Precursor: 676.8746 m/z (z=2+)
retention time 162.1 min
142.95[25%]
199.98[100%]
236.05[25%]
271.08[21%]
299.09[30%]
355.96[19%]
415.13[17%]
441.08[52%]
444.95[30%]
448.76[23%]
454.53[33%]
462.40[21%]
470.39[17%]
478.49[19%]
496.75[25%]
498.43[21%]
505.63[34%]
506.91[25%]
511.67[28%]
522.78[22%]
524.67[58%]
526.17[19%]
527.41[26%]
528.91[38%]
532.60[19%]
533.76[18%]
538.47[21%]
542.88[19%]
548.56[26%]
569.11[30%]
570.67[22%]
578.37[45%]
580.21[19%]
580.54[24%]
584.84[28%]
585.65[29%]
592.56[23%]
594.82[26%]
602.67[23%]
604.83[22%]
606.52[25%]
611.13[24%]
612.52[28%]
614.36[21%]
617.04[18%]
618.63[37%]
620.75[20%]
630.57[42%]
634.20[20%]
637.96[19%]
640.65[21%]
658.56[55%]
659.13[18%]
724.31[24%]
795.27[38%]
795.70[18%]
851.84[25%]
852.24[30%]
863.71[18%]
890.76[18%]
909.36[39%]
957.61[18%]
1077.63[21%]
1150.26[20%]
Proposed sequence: AQVPDLDAVLAGIA
Match confidence: 0.90
Next best: nothing close
Modified residues: none
Molecular formula: C60H101N15O20
Monoisotopic mass: 1351.7347 Da
Bonds covered: 5 of 13
From protein: Hemerythrin domain-containing protein (PHG264, Q7WX78)
Protein positions: 128-141
Protein's organism: Cupriavidus necator
Order not fixed by the main ion series: A1-Q2, D5-D7, A8-V9, L10-A14
Assigned peaks:
142.95[25%] "unknown"
199.98[100%] "b2"
236.05[25%] "unknown"
271.08[21%] "a3"
299.09[30%] "b3"
355.96[19%] "unknown"
415.13[17%] "unknown"
441.08[52%] "unknown"
444.95[30%] "unknown"
448.76[23%] "unknown"
454.53[33%] "unknown"
462.40[21%] "unknown"
470.39[17%] "unknown"
478.49[19%] "unknown"
496.75[25%] "unknown"
498.43[21%] "unknown"
505.63[34%] "unknown"
506.91[25%] "unknown"
511.67[28%] "unknown"
522.78[22%] "unknown"
524.67[58%] "unknown"
526.17[19%] "unknown"
527.41[26%] "unknown"
528.91[38%] "unknown"
532.60[19%] "unknown"
533.76[18%] "unknown"
538.47[21%] "unknown"
542.88[19%] "unknown"
548.56[26%] "unknown"
569.11[30%] "unknown"
570.67[22%] "unknown"
578.37[45%] "unknown"
580.21[19%] "unknown"
580.54[24%] "unknown"
584.84[28%] "unknown"
585.65[29%] "unknown"
592.56[23%] "unknown"
594.82[26%] "unknown"
602.67[23%] "unknown"
604.83[22%] "unknown"
606.52[25%] "unknown"
611.13[24%] "unknown"
612.52[28%] "unknown"
614.36[21%] "y7"
617.04[18%] "unknown"
618.63[37%] "unknown"
620.75[20%] "unknown"
630.57[42%] "unknown"
634.20[20%] "unknown"
637.96[19%] "unknown"
640.65[21%] "unknown"
658.56[55%] "unknown"
659.13[18%] "unknown"
724.31[24%] "unknown"
795.27[38%] "unknown"
795.70[18%] "unknown"
851.84[25%] "unknown"
852.24[30%] "unknown"
863.71[18%] "unknown"
890.76[18%] "unknown"
909.36[39%] "b9"
957.61[18%] "y10"
1077.63[21%] "unknown"
1150.26[20%] "unknown"

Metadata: The origin of the sample is Cupriavidus necator H16. Conditions of this sample: strain: H16 (ATCC 17699); material: cell pellet; medium: defined minimal medium DSM 55 modified. Protease: trypsin. The instrument was Orbitrap Fusion Lumos. The fragment scans are low resolution (about ±0.5 m/z).